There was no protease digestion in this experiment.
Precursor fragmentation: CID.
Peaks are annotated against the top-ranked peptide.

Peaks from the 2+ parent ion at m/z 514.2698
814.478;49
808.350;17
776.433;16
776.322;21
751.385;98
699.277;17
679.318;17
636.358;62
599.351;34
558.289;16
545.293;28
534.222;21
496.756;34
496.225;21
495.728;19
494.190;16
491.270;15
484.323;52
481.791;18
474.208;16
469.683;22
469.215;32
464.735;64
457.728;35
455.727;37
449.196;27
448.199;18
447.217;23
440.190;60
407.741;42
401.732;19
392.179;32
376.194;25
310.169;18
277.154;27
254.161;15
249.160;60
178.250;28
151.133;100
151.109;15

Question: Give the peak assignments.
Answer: {"636.358": "y5", "751.385": "y6 +D", "376.194": "y6++", "457.728": "y7++ +Y", "277.154": "b2 +LY", "392.179": "b3 +D", "455.727": "b7++", "491.270": "y4-NH3", "310.169": "y5-NH3++", "447.217": "b7-NH3++", "249.160": "a2"}

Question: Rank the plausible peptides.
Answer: LYDQPRHV [0.99]
Looks chimeric with: TLSKDIRPV (2+), giving y4 484.323, b5 545.293, y5 599.351, b7 814.478